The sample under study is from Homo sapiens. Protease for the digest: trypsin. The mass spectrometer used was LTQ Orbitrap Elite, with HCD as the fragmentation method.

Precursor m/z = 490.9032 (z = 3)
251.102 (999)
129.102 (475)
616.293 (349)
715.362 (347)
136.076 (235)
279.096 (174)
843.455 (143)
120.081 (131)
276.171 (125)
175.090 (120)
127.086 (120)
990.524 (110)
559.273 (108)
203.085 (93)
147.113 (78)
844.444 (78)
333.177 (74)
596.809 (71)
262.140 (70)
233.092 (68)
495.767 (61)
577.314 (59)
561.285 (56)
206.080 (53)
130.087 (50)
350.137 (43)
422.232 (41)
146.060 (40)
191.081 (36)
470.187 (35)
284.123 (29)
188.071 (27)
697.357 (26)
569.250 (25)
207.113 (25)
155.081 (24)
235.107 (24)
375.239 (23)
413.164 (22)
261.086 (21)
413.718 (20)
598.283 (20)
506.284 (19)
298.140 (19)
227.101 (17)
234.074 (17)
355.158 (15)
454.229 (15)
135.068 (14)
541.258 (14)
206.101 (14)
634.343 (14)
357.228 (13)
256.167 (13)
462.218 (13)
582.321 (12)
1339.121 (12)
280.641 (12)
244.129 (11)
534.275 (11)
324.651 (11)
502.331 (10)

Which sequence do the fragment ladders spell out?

Precursor: m/z 490.9032; charge: 3+; neutral mass: 1469.688 Da.

y series, C-terminal end first, starting from the mass of water plus a proton (19.018):
y1 147.113: +128.095 = K
y2 262.140: +115.027 = D
y3 333.177: +71.037 = A
y4 462.218: +129.041 = E
y5 559.273: +97.055 = P
y6 616.293: +57.020 = G
y7 715.362: +99.069 = V
y8 843.455: +128.093 = K
y9 990.524: +147.069 = F
What remains between the final y ion and the whole peptide (MH+)? 480.17 = an open gap

Reading from the N-terminal end, the b series starts at a proton (1.007):
b2 279.096: +278.089 = possibly D + Y, or M + M(+15.99)
b3 350.137: +71.041 = A

b 350.137 plus y 990.524 differs from the neutral mass plus two protons by 131.04 = M

These singly charged ions give only part of the sequence: (278.089 Da)AMFKVGPEADK.

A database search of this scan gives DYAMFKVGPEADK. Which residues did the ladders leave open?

The gap of 278.089 is DY, calculated 278.090.
Total: 1469.686 Da calculated, 1469.688 Da from the precursor.

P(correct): 99%
Matched peaks: {"147.113": "y1", "262.140": "y2", "333.177": "y3", "462.218": "y4", "559.273": "y5", "616.293": "y6", "715.362": "y7", "843.455": "y8", "422.232": "y8^2+", "990.524": "y9", "495.767": "y9^2+", "561.285": "y10^2+", "596.809": "y11^2+", "279.096": "b2", "350.137": "b3", "129.102": "y1-18", "130.087": "y1-17", "244.129": "y2-18", "541.258": "y5-18", "598.283": "y6-18", "697.357": "y7-18", "413.718": "y8-17^2+", "261.086": "b2-18", "251.102": "a2", "127.086": "internal GP-28", "155.081": "internal GP", "175.090": "internal AM-28", "203.085": "internal AM", "207.113": "internal YA-28", "227.101": "internal PE", "235.107": "internal YA", "276.171": "internal FK", "284.123": "internal GPE", "298.140": "internal PEA", "355.158": "internal GPEA", "375.239": "internal FKV", "413.164": "internal PEAD", "120.081": "imm(F)", "136.076": "imm(Y)"}